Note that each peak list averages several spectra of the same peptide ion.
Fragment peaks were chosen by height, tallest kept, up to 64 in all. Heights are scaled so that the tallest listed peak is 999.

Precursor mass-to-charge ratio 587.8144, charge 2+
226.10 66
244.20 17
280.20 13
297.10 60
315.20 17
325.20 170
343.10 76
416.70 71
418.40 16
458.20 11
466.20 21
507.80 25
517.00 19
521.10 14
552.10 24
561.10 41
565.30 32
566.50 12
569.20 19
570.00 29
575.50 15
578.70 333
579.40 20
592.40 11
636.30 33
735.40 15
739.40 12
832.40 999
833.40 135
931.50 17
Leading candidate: AATVPVAFQDR
Chance of being right: 99%
Modifications: none | Monoisotopic mass: 1173.6142 Da | Intensity explained: 85% | Protein: T-complex protein 1 subunit delta (cct4, P50999) | Location: 4-14 | Organism: Schizosaccharomyces pombe | Residues the ladder does not order: A1-T3, P5-V6, F8-R11
Peak identities: 226.10 is b(3)-H2O | 325.20 is b(4)-H2O | 343.10 is b(4) | 416.70 is y(7)^2+ | 466.20 is y(8)^2+ | 507.80 is y(9)-H2O^2+ | 565.30 is y(4) | 578.70 is precursor-H2O^2+ | 592.40 is b(7)-H2O | 636.30 is y(5) | 739.40 is b(8)-H2O | 832.40 is y(7) | 833.40 is y(7) 13C

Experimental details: Sample source (organism): Schizosaccharomyces pombe. Peptides were fragmented with CID. Fragments were measured at unit resolution, so match them within 0.5 m/z.